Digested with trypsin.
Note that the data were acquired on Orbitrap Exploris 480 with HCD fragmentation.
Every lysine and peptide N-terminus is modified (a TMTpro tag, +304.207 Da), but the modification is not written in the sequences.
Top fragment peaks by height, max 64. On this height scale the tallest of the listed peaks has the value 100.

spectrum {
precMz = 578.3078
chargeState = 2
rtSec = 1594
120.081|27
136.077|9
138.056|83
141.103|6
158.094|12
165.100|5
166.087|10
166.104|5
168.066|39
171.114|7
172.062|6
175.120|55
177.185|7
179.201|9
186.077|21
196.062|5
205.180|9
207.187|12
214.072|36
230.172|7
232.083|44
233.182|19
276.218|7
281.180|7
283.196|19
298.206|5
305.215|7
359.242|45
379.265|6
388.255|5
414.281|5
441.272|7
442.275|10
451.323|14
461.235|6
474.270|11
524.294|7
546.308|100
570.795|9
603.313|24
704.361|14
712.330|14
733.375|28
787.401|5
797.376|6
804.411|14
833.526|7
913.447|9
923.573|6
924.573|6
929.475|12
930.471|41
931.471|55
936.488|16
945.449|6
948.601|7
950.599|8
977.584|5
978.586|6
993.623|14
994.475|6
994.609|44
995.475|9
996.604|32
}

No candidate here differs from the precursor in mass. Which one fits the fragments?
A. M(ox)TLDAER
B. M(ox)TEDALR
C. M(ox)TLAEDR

M(ox)TEDALR, option B. Matched b and y fragment ions: 3 for A, 6 for B and 3 for C.

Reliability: near certain
Peak assignments: 175.120 = y1, 359.242 = y3, 474.270 = y4, 603.313 = y5, 704.361 = y6, 797.376 = b4, 158.094 = y1-NH3, 733.375 = b4-CH4SO, 804.411 = b5-CH4SO, 546.308 = parent-CH4SO++, 305.215 = tag ion